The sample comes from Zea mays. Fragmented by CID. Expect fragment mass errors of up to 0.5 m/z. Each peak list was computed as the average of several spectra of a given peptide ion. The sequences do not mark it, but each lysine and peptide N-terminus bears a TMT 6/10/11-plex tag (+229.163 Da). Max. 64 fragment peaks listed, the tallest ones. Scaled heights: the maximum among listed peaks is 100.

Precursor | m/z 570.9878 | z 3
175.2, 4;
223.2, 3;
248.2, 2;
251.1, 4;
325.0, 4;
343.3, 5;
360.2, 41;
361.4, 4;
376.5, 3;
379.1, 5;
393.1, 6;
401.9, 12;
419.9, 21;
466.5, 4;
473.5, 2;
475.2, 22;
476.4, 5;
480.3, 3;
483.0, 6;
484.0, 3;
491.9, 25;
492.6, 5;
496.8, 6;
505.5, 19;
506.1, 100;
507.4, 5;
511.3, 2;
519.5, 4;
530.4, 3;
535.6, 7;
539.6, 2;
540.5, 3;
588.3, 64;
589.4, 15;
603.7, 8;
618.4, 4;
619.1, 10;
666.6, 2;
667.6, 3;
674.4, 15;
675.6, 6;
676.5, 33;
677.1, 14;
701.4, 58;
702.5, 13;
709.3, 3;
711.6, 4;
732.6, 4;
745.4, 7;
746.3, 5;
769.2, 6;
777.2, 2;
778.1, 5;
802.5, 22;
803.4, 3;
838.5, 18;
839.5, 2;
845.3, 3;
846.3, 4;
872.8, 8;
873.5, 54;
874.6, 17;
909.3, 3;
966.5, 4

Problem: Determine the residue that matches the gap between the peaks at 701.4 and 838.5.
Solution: Peak-to-peak difference 137.1; matches histidine (H), residue mass 137.1.

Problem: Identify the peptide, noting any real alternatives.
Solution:
- YIPAAGAHILDANR 99%

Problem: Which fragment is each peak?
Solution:
175.2 y1
360.2 y3
361.4 y3 isotope
401.9 b6^2+
419.9 y7^2+
475.2 y4
506.1 b8^2+
519.5 y10^2+
588.3 y5
589.4 y5 isotope
619.1 b10^2+
674.4 b4
675.6 b4 isotope
676.5 b11^2+
701.4 y6
702.5 y6 isotope
745.4 b5
746.3 b5 isotope
802.5 b6
803.4 b6 isotope
838.5 y7
839.5 y7 isotope
873.5 b7
874.6 b7 isotope
966.5 y9

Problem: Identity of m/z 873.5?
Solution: You are looking at b7 at m/z 873.5, which corresponds to the first 7 residues (YIPAAGA), charge 1+.

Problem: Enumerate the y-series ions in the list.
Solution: y1, y3, y4, y5, y6, y7, y9 and y10.

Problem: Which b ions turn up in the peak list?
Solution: b4, b5, b6, b7, b8, b10 and b11.